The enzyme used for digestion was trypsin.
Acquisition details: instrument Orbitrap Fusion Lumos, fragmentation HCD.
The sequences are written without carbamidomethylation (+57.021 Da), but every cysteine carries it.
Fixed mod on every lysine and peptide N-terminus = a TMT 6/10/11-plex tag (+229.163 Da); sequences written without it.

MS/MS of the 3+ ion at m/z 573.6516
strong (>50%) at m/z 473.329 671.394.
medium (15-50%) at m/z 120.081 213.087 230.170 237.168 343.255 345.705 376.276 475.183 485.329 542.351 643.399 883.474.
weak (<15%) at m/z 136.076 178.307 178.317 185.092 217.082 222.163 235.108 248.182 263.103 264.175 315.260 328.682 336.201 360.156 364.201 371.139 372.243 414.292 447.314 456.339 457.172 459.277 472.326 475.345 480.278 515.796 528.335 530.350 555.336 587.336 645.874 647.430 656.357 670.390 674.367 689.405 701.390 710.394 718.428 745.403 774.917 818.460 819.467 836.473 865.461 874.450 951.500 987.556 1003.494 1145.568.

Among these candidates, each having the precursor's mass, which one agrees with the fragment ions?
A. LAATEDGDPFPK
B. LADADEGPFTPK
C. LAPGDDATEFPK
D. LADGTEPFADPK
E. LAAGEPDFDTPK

LAAGEPDFDTPK, labeled E. Matched b and y ion counts: 6 for A, 6 for B, 5 for C, 5 for D and 13 for E.

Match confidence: 99%
Assigned peaks:
  376.276 y1
  473.329 y2
  237.168 y2++
  689.405 y4
  836.473 y5
  951.500 y6
  343.255 b1
  414.292 b2
  485.329 b3
  542.351 b4
  671.394 b5
  883.474 b7
  1145.568 b9
  336.201 y4-H2O++
  818.460 y5-H2O
  865.461 b7-H2O
  315.260 a1
  643.399 a5
  185.092 PD-CO internal
  213.087 PD internal
  217.082 DT internal
  235.108 DF-CO internal
  263.103 DF internal
  360.156 PDF internal
  475.183 PDFD internal
  120.081 F immonium
  230.170 intact tag
  819.467 y5-H2O isotope
Apparently also in the isolation window: AASQSAEEFLASENRPK (4+, m/z 574.06): b2 372.243, b3 459.277, b4 587.336, b5 674.367, b6 745.403, b7 874.450, b8 1003.494